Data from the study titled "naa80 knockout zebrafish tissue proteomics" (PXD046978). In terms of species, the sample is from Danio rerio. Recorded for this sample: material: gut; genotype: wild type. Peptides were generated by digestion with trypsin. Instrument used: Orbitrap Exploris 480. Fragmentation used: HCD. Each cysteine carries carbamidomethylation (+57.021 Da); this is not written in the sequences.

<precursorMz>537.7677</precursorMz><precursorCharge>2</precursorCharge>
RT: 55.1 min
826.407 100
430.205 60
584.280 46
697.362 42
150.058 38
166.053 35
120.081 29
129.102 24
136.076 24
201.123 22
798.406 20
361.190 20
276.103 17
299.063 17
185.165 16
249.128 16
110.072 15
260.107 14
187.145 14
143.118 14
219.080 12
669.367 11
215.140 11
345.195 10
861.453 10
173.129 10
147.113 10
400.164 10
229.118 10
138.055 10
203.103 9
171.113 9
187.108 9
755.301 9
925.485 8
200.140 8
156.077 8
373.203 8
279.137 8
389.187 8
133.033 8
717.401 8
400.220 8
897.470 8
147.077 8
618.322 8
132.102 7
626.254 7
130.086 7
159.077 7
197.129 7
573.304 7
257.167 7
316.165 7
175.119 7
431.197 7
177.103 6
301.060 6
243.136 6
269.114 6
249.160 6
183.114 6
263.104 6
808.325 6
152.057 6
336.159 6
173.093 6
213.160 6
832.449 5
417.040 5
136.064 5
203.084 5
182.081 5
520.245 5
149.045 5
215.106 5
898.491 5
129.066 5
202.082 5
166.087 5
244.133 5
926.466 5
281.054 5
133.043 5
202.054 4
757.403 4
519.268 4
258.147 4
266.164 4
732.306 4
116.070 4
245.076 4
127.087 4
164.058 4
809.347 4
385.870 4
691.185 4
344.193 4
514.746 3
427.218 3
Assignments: 150.058 is y1 +M, 249.128 is y2 +V, 430.205 is b4, 584.280 is b6 +PG, 697.362 is b7 +L, 826.407 is b8 +E, 925.485 is b9 +V, 669.367 is a7, 798.406 is a8
Candidate: RSADPGLEVM, very high
Elemental formula: C44H75N13O16S | Intensity explained: 31% | Protein: Apoptosis-inducing factor 1, mitochondrial (aifm1, A0A8M2BCB6) | Location: 459-468 | Peptide ends: one end was not made by the enzyme